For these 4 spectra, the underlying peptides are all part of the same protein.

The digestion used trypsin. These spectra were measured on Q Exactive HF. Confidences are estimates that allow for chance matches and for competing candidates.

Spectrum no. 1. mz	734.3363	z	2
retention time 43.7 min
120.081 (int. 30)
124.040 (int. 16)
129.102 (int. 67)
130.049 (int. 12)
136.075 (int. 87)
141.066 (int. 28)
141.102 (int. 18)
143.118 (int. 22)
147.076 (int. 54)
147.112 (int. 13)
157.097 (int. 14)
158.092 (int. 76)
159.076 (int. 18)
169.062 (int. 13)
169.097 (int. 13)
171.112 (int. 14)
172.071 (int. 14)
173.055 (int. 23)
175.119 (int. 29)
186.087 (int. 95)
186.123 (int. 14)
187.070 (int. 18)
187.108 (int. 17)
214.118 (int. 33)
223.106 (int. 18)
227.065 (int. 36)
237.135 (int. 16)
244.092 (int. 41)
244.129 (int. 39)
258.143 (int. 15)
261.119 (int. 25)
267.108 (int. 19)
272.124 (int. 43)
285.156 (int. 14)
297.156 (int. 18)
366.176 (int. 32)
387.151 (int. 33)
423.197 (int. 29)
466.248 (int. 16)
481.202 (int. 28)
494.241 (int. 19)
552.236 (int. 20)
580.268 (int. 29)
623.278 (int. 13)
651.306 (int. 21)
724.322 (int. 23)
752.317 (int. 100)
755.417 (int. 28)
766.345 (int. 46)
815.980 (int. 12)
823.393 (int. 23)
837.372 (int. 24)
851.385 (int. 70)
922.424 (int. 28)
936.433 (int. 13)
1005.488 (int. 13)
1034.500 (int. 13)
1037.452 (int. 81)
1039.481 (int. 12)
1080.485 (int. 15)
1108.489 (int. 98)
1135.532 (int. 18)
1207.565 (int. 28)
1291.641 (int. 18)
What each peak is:
- 147.076: y2 +AG
- 261.119: y3 +N
- 173.055: b2 +DG
- 272.124: b3 +V
- 387.151: b4 +D
- 752.317: b7 +VEH
- 851.385: b8 +V
- 922.424: b9 +A
- 1037.452: b10 +D
- 1108.489: b11 +A
- 1207.565: b12 +V
- 244.092: y3-17
- 244.129: a3
- 724.322: a7
- 823.393: a8
- 285.156: int. AVN
- 366.176: int. VEH
- 423.197: int. HVAD
- 481.202: int. DVEH
Match: DGVDVEHVADAVNAG (98%)

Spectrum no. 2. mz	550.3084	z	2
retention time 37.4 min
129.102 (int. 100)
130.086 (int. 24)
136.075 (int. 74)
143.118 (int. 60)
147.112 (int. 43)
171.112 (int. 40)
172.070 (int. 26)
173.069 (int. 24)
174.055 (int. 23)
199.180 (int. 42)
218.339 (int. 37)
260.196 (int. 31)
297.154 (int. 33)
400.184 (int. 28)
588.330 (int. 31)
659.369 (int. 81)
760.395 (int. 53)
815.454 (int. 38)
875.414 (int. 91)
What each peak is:
- 147.112: y1 +K
- 260.196: y2 +L
- 588.330: y5 +NDV
- 659.369: y6 +A
- 815.454: y8 +GV
- 171.112: b2 +VA
- 129.102: y1-18
- 130.086: y1-17
- 143.118: a2
Match: VANGVANDVLK (99%)

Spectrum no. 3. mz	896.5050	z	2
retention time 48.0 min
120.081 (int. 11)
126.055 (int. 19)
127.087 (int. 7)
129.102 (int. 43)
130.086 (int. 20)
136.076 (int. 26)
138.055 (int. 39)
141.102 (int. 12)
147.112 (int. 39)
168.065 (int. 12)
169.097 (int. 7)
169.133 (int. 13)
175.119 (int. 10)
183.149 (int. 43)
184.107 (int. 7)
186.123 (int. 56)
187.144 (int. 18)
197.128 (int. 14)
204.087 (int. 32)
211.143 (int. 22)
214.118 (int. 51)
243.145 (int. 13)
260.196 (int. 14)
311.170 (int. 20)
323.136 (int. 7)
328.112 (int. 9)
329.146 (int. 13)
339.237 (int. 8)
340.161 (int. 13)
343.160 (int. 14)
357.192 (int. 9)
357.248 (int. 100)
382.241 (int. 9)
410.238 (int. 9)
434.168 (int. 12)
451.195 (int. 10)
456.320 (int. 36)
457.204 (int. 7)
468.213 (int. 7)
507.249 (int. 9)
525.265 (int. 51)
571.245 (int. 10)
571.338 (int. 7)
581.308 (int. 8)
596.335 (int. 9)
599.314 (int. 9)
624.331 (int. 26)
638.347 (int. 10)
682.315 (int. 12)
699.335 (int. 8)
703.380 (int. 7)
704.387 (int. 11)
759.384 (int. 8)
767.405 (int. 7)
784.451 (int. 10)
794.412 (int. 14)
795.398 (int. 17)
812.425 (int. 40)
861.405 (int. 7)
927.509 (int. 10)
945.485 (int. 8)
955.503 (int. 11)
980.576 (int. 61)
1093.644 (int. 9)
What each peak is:
- 147.112: y1 +K
- 260.196: y2 +I
- 357.248: y3 +P
- 456.320: y4 +V
- 571.338: y5 +D
- 784.451: y7 +NV
- 980.576: y9 +PV
- 1093.644: y10 +I
- 214.118: b2 +NV
- 343.160: b3 +E
- 457.204: b4 +N
- 571.245: b5 +N
- 699.335: b6 +K
- 812.425: b7 +I
- 129.102: y1-18
- 130.086: y1-17
- 339.237: y3-18
- 682.315: b6-17
- 794.412: b7-18
- 795.398: b7-17
- 186.123: a2
- 169.133: int. PV-28
- 183.149: int. IP-28
- 197.128: int. PV
- 211.143: int. IP
- 243.145: int. NK
- 311.170: int. PVN
- 329.146: int. NVD
- 410.238: int. PVNV
- 525.265: int. PVNVD
- 624.331: int. PVNVDV
Match: NVENNKIPVNVDVPIK (99%)

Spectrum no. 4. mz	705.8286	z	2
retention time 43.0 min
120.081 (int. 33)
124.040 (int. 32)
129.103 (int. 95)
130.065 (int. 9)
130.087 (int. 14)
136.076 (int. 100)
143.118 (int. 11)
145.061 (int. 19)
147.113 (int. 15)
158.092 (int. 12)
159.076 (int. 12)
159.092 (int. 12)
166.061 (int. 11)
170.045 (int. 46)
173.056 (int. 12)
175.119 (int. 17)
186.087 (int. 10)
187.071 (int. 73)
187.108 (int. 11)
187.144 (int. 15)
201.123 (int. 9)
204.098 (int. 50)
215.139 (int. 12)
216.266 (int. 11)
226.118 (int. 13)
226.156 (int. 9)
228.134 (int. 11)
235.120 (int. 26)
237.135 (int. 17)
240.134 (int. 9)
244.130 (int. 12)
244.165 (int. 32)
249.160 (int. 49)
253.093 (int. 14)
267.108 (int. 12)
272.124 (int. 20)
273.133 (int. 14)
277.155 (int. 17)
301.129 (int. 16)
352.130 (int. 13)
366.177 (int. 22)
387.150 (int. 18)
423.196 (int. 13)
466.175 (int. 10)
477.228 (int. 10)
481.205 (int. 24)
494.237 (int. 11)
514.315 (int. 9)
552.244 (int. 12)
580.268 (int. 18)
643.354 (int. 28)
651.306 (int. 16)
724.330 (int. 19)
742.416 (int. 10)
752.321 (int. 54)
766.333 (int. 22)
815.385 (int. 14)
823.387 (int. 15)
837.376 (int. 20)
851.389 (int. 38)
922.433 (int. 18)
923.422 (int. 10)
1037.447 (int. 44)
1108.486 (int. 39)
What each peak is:
- 204.098: y2 +NA
- 173.056: b2 +DG
- 272.124: b3 +V
- 387.150: b4 +D
- 752.321: b7 +VEH
- 851.389: b8 +V
- 922.433: b9 +A
- 1037.447: b10 +D
- 1108.486: b11 +A
- 186.087: y2-18
- 187.071: y2-17
- 145.061: a2
- 244.130: a3
- 724.330: a7
- 366.177: int. VEH
- 423.196: int. HVAD
- 481.205: int. DVEH
Match: DGVDVEHVADAVNA (99%)

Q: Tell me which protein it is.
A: Uncharacterized protein (AFUA_4G09310, Q4WPH8, Aspergillus fumigatus).

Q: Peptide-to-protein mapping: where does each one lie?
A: NVENNKIPVNVDVPIK (167-182), VANGVANDVLK (186-196), DGVDVEHVADAVNA (197-210), DGVDVEHVADAVNAG (197-211).

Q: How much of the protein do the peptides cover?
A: Coverage: 42 of 224 residues, 19%.